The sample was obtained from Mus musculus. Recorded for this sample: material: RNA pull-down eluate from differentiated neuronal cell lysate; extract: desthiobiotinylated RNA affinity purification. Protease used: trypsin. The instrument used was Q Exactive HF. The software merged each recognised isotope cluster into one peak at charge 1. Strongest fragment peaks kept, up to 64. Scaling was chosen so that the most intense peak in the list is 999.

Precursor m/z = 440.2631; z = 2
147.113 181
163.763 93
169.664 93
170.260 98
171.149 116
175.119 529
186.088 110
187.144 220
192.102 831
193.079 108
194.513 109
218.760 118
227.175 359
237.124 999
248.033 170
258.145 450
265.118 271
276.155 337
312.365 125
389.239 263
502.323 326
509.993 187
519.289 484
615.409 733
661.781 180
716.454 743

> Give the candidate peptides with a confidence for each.
YTLLLEK
Confidence in the match: 0.99

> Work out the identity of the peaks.
- 237.12: a2+
- 716.45: y6+
- 615.41: y5+
- 258.15: y2-H2O+
- 227.18: LL internal
- 276.16: y2+
- 502.32: y4+
- 265.12: b2+
- 389.24: y3+
- 147.11: y1+

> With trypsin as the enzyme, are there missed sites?
None.

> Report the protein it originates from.
Nucleolar protein 11 (Nol11, Q8BJW5), residues 192 to 198.

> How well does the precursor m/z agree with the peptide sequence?
The theoretical m/z is 440.2629, which gives an error of +0.4 ppm.